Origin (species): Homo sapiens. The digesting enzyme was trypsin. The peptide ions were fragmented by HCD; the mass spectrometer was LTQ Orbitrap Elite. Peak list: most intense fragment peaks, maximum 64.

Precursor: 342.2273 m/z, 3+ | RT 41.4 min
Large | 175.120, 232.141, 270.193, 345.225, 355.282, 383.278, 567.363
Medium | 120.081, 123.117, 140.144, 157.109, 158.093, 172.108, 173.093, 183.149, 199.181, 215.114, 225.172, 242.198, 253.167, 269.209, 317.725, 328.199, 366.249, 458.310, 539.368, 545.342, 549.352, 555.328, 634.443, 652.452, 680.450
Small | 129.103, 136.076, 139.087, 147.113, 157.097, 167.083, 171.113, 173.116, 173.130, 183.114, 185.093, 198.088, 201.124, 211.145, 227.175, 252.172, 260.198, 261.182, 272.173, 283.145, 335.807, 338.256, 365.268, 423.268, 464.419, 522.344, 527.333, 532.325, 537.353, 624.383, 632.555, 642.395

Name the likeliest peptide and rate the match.
RLLPSLIGR (confidence 99%)

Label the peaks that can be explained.
157.10  internal PS-CO
157.11  y1-H2O
158.09  y1-NH3
167.08  internal PS-H2O
171.11  internal IG
173.12  y3^2
173.13  internal SL-CO
175.12  y1
183.11  internal SL-H2O
183.15  internal LP-CO
185.09  internal PS
199.18  internal LL-CO
201.12  internal SL
211.15  internal LP
215.11  y2-NH3
227.18  internal LL
232.14  y2
242.20  a2
253.17  b2-NH3
270.19  b2
328.20  y3-NH3
345.23  y3
355.28  a3
365.27  b3-H2O
366.25  b3-NH3
383.28  b3
458.31  y4
527.33  y5-H2O
539.37  a5
545.34  y5
549.35  b5-H2O
567.36  b5
624.38  y6-H2O
642.40  y6
652.45  a6
680.45  b6

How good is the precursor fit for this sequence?
The m/z should be 342.2257 in theory, so the error is +4.6 ppm.